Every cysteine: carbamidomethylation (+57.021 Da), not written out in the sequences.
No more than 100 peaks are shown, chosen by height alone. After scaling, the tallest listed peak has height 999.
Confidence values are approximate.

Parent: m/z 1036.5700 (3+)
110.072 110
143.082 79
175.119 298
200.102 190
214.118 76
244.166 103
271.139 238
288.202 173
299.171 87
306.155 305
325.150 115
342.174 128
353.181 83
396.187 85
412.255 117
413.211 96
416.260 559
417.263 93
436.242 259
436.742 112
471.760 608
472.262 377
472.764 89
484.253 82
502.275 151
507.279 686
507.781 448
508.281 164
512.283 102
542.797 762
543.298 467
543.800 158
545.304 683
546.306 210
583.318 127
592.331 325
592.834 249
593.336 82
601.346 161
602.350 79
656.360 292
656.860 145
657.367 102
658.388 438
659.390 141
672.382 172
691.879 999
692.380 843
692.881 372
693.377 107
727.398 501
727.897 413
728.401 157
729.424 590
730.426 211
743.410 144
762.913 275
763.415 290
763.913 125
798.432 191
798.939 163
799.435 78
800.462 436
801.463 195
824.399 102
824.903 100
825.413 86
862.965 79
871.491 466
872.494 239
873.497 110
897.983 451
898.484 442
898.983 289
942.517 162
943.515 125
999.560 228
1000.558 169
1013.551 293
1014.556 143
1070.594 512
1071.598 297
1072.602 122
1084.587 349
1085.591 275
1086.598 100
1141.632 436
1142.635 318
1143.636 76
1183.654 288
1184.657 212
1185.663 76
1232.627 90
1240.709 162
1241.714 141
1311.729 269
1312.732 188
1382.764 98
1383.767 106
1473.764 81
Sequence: (+42.01)-AGHPVVAAQAAAVQAAAAQAAVAAQAAALEQLR
Confidence: 90%
Error: +7.9 ppm
Cleavages seen: 15 of 32
Measured neutral mass: 3106.688 Da
Residues the ladder does not order: A1-Q14, A15-Q19
Ion assignments: 110.07 imm(H), 143.08 a2, 175.12 y1, 200.10 internal AQ, 214.12 internal AAA, 271.14 internal AAQ, 288.20 y2, 299.17 internal AVQ, 342.17 internal AAQA, 416.26 y3, 417.26 y3 iso1, 545.30 y4, 546.31 y4 iso1, 656.36 y13++, 656.86 y13++ iso1, 657.37 y13++ iso2, 658.39 y5, 659.39 y5 iso1, 691.88 y14++, 692.38 y14++ iso1, 692.88 y14++ iso2, 693.38 y14++ iso3, 727.40 b8-H2O, 728.40 b8-H2O iso1, 729.42 y6, 730.43 y6 iso1, 800.46 y7, 801.46 y7 iso1, 871.49 y8, 872.49 y8 iso1, 873.50 y8 iso2, 897.98 y19++, 898.48 y19++ iso1, 898.98 y19++ iso2, 999.56 y9, 1000.56 y9 iso1, 1070.59 y10, 1071.60 y10 iso1, 1072.60 y10 iso2, 1141.63 y11, 1142.64 y11 iso1, 1143.64 y11 iso2, 1240.71 y12, 1241.71 y12 iso1, 1311.73 y13, 1312.73 y13 iso1, 1382.76 y14, 1383.77 y14 iso1

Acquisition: The sample is from Homo sapiens. The spectra were recorded with HCD fragmentation.